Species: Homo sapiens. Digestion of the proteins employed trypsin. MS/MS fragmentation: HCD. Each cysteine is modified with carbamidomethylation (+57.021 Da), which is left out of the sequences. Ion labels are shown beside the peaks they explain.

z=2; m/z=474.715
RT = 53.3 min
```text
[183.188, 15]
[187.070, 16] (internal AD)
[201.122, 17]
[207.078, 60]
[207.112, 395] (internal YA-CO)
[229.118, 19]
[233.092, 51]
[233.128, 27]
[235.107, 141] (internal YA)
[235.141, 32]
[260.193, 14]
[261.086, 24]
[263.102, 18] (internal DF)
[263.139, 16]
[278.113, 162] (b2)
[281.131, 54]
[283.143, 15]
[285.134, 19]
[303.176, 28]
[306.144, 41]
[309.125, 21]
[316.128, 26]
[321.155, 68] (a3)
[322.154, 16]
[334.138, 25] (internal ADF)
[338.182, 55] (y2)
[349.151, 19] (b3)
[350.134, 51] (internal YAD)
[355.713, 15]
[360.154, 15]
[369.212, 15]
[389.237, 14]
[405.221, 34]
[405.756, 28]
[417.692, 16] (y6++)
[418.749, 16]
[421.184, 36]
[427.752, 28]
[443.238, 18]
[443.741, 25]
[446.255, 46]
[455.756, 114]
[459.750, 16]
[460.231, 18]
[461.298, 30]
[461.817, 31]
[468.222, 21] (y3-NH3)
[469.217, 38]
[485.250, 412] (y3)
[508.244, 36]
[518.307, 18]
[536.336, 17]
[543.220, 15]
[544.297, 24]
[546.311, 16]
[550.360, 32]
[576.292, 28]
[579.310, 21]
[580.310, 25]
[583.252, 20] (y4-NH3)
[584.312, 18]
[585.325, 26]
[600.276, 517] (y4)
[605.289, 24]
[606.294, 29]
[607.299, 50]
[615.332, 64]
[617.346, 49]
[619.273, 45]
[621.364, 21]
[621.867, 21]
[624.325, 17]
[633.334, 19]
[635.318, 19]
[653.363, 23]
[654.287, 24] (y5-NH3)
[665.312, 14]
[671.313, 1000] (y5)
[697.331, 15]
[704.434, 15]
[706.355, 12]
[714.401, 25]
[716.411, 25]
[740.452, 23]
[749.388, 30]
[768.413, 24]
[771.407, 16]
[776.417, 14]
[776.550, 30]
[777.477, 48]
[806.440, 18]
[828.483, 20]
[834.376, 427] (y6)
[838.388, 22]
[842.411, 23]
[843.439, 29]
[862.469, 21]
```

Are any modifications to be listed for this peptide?
Yes, record carbamylation on the N-terminus.

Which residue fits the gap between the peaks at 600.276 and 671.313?
Delta = 71.037; match: alanine (A) (residue mass 71.037).

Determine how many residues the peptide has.
Its length is 7 residues.

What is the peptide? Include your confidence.
(+43.01)-AYADFYR
Confidence in the match: very high
Could also be: n/a

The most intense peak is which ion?
m/z 671.313, ion y5, the last 5 residues (ADFYR), charge 1+.